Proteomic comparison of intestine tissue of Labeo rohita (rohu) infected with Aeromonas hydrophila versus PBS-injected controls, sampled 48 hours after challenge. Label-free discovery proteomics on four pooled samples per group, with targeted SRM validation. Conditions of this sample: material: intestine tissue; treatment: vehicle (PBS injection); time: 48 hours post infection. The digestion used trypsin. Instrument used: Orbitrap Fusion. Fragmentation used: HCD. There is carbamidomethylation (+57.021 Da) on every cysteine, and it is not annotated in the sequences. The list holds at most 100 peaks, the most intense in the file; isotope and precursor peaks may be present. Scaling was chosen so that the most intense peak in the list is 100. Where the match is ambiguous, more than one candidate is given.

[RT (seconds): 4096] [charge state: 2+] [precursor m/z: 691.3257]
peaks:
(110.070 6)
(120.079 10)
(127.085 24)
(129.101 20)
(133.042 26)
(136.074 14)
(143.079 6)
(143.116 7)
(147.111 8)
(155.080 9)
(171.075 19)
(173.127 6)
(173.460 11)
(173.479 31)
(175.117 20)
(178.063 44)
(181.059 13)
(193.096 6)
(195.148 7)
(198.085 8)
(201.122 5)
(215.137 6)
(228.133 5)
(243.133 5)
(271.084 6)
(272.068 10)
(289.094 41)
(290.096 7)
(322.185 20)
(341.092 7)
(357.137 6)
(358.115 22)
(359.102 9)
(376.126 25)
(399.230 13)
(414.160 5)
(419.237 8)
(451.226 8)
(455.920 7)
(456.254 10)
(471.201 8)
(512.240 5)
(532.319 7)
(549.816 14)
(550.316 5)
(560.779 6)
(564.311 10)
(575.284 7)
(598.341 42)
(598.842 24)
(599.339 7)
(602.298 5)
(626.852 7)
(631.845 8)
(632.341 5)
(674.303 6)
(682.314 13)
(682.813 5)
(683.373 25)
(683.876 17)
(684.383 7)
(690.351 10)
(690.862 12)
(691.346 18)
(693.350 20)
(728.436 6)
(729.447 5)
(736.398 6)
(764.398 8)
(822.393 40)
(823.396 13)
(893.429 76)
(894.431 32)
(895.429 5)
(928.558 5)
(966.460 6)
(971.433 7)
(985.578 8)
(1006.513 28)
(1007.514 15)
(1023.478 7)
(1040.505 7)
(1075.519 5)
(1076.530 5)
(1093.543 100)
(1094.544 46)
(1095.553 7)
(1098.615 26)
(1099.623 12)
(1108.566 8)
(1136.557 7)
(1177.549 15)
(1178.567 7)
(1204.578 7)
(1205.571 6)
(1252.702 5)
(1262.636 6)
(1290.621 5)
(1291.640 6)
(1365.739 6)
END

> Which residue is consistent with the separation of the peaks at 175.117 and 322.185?
The two peaks differ by 147.068; this matches phenylalanine (F), residue mass 147.068.

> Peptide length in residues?
Residues: 11.

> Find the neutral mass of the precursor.
Subtract 1.00728 from the m/z and multiply the result by 2: 1380.637 Da.

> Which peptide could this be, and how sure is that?
CQSLAEELEFR
Posterior probability: 0.99

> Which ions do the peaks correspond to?
y1 at 175.117, y2 at 322.185, y3 at 451.226, y4 at 564.311, y5 at 693.350, y6 at 822.393, y7 at 893.429, y8 at 1006.513, y9 at 1093.543, b2 at 289.094, b3 at 376.126, y10-NH3 at 1204.578, y10-H2O 2+ at 602.298, b2-H2O at 271.084, b2-NH3 at 272.068, b3-H2O at 358.115, b3-NH3 at 359.102, b4-H2O at 471.201, a1 at 133.042, parent-H2O 2+ at 682.314, int(SL-CO) at 173.127, int(SL) at 201.122, int(EL-CO) at 215.137, int(EL) at 243.133, F immonium at 120.079, b2 iso1 at 290.096, parent-H2O 2+ iso1 at 682.813, y6 iso1 at 823.396, y7 iso1 at 894.431, y7 iso2 at 895.429, y8 iso1 at 1007.514, y9 iso1 at 1094.544, y9 iso2 at 1095.553, y10-NH3 iso1 at 1205.571

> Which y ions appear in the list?
y1, y2, y3, y4, y5, y6, y7, y8 and y9.